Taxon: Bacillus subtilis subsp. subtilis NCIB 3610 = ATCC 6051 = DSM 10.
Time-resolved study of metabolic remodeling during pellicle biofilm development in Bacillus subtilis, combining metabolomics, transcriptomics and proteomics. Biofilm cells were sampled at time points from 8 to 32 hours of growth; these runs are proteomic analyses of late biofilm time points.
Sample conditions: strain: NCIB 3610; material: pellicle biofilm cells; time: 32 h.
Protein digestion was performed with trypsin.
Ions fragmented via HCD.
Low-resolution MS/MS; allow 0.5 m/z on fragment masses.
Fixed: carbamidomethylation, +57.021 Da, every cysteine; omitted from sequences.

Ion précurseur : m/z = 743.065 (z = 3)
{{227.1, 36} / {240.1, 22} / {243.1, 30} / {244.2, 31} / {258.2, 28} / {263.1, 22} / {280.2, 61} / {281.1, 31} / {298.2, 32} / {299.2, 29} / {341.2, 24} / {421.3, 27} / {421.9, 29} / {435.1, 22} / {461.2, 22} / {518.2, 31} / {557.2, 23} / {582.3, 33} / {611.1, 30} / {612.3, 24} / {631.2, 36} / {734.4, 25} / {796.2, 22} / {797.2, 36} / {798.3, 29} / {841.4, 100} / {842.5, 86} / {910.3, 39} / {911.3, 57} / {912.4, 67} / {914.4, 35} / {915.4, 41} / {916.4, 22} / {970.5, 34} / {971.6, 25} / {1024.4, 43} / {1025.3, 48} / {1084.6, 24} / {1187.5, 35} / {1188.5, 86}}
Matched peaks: y4 (518.2), y5 (631.2), y7 (841.4), y7^2+ (421.3), y8 (970.5), b2 (227.1), b3 (341.2), b5 (557.2), y8 isotope (971.6)
Sequence: LINSETTQEQLEPIIEEIK (90%)
Formula: C97H163N23O36
Theoretical neutral mass: 2226.1631 Da
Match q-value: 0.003
Protein match: Heptaprenyl diphosphate synthase component 2 (hepT, P31114)
Location: 283-301
Residues the ladder does not order: S4-E5, T6-L11, P13-I14, E16-K19